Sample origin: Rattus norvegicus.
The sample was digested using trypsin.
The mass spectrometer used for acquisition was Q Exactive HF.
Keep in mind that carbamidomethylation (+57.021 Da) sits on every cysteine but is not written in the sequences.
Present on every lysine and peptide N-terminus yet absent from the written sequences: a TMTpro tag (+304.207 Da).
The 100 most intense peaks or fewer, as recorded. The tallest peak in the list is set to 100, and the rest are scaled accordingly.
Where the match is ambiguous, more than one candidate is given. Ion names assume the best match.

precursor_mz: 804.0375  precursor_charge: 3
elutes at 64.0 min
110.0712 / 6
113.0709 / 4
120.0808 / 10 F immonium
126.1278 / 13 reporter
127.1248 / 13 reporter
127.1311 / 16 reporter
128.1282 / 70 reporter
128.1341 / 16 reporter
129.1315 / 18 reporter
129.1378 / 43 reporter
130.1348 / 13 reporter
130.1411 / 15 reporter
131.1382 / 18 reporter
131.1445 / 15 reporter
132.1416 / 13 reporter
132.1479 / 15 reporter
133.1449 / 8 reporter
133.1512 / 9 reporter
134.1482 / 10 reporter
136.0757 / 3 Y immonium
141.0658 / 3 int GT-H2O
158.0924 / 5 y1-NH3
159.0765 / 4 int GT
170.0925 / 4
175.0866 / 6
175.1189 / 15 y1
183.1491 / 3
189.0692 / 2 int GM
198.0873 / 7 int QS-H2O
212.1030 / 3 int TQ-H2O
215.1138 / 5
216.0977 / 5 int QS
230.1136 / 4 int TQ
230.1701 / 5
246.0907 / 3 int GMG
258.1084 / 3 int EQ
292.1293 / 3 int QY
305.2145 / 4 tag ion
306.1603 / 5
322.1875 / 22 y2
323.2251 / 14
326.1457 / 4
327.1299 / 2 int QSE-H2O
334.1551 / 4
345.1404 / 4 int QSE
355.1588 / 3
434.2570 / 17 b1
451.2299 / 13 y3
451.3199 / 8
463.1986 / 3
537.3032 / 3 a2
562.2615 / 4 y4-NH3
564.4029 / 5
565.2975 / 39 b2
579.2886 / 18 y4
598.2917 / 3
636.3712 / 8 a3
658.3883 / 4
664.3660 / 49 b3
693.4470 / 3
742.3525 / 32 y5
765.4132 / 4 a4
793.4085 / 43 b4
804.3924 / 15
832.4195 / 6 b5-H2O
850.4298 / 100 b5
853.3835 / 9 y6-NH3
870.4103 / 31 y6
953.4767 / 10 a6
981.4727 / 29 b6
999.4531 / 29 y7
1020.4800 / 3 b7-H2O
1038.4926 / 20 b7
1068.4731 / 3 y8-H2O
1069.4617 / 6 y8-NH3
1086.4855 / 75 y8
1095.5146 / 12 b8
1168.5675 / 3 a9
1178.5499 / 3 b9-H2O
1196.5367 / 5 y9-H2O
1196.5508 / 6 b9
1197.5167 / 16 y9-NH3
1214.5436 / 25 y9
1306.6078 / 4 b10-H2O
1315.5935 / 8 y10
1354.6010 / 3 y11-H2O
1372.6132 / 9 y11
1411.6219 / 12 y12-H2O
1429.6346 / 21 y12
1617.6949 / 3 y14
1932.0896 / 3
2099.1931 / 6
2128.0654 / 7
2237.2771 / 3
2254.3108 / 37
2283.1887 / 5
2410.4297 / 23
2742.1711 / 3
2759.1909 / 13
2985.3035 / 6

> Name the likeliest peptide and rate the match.
EMVEGMGGTQSEQYQEFR - 99%

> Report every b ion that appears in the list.
b1, b2, b3, b4, b5, b6, b7, b8 and b9.